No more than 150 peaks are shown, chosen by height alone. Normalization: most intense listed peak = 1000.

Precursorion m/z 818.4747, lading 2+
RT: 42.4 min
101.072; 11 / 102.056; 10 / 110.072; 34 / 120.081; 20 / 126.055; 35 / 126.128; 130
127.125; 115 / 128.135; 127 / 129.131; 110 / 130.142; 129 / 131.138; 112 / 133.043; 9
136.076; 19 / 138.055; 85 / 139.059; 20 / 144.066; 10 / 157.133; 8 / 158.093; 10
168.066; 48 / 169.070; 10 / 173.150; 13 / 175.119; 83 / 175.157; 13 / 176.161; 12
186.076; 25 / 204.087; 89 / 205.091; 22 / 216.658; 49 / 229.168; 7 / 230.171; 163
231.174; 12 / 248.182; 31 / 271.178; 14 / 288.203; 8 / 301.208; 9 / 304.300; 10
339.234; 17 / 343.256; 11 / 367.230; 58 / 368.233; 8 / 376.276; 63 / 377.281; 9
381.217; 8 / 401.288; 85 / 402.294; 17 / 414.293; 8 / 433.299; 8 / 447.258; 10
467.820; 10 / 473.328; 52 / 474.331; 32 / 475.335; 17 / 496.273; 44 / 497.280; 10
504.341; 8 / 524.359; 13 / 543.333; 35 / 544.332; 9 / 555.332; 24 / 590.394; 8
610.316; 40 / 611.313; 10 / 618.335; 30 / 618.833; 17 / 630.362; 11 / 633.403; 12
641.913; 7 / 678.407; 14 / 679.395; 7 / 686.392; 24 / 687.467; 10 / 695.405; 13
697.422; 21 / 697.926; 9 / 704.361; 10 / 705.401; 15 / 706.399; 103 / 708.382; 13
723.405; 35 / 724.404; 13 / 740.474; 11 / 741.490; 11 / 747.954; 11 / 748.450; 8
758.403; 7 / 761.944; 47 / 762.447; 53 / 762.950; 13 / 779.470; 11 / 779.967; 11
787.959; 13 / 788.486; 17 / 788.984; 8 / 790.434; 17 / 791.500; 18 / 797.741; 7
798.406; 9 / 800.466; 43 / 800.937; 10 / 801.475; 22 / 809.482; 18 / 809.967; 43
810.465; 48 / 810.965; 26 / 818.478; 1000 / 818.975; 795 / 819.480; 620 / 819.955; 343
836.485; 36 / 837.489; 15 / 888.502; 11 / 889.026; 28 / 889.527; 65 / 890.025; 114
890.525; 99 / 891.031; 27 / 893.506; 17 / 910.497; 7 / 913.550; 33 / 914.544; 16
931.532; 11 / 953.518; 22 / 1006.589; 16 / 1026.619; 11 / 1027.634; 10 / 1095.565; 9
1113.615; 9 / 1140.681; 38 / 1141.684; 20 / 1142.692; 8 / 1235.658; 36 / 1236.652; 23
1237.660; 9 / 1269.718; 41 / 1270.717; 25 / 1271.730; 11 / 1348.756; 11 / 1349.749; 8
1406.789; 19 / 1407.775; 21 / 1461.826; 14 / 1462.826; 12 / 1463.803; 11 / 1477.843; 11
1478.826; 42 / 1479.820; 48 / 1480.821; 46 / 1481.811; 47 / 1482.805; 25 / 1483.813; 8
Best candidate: [+229.1629]-HENIIGINDIIR (confidence 99%)
Calculated mass: 1634.9307 Da; Precursor mass error: +2.5 ppm; Cleavages seen: 10 of 11; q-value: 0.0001; Source protein: Mitogen-activated protein kinase 1 (Mapk1, P63086); Residues: 78-89; Neutral mass: 1634.935 Da; Order not shown by the fragments: N8-D9
Fragment assignments: 102.056 (immonium E), 110.072 (immonium H), 126.128 (tag reporter), 127.125 (tag reporter), 128.135 (tag reporter), 129.131 (tag reporter), 130.142 (tag reporter), 131.138 (tag reporter), 158.093 (y1-NH3), 175.119 (y1), 230.171 (intact tag), 231.174 (intact tag M+1), 271.178 (y2-NH3), 288.203 (y2), 339.234 (a1), 367.230 (b1), 368.233 (b1 M+1), 401.288 (y3), 402.294 (y3 M+1), 447.258 (b6^2), 496.273 (b2), 497.280 (b2 M+1), 610.316 (b3), 618.335 (b9^2), 618.833 (b9^2 M+1), 630.362 (y5), 695.405 (a4), 723.405 (b4), 724.404 (b4 M+1), 800.466 (y7), 801.475 (y7 M+1), 809.967 (p-NH3^2), 810.465 (p-NH3^2 M+1), 810.965 (p-NH3^2 M+2), 818.478 (p^2), 818.975 (p^2 M+1), 819.480 (p^2 M+2), 836.485 (b5), 837.489 (b5 M+1), 893.506 (b6), 913.550 (y8), 1006.589 (b7), 1140.681 (y10), 1141.684 (y10 M+1), 1142.692 (y10 M+2), 1235.658 (b9), 1236.652 (b9 M+1), 1237.660 (b9 M+2), 1269.718 (y11), 1270.717 (y11 M+1), 1271.730 (y11 M+2), 1348.756 (b10), 1349.749 (b10 M+1), 1461.826 (b11), 1462.826 (b11 M+1)

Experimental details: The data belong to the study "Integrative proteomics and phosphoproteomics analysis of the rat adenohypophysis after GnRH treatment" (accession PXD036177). Biological source: Rattus norvegicus. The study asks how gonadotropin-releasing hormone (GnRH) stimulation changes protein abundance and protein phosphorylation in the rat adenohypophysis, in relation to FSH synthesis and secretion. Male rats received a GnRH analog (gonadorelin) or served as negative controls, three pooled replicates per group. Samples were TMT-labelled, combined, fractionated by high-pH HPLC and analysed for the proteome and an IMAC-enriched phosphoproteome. Experimental condition: material: adenohypophysis; multiplexed conditions: negative control and GnRH (gonadorelin) treated. The digest was prepared with trypsin. Peptides were fragmented with HCD and the spectra were recorded on Q Exactive HF.